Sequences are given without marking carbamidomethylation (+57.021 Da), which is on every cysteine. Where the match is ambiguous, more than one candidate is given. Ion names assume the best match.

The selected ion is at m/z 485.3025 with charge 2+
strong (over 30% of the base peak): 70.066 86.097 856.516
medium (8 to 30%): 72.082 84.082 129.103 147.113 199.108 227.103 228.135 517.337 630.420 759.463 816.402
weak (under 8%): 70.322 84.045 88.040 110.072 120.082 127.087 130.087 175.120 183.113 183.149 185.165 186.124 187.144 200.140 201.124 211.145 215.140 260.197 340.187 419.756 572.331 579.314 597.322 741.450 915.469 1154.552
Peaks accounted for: 147.113 y_1, 260.197 y_2, 517.337 y_5, 630.420 y_6, 759.463 y_7, 856.516 y_8, 211.145 b_2, 340.187 b_3, 597.322 b_6, 129.103 y_1-H2O, 130.087 y_1-NH3, 741.450 y_7-H2O, 419.756 y_8-H2O^2+, 579.314 b_6-H2O, 183.149 a_2, 183.113 SL-H2O internal, 199.108 PE-CO internal, 201.124 SL internal, 227.103 PE internal, 70.066 immonium P, 84.045 immonium E-H2O, 84.082 immonium K-NH3, 86.097 immonium L/I
ID: LPELGSLLK
P(correct): 0.99
PTMs: none
Formula: C45H80N10O13
Intensity explained: 81%
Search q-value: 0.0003
Order not shown by the fragments: G5-S6

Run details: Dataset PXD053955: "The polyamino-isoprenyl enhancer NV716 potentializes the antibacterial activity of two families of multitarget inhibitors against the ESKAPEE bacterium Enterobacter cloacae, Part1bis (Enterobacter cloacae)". The analysed material came from Enterobacter cloacae. The sample: strain: ATCC 23355; material: cell lysate; extract: streptavidin enrichment of click-labelled proteins. The protease here was trypsin. The data come from Q Exactive Plus. Note that fragments of known charge are reported as if singly charged.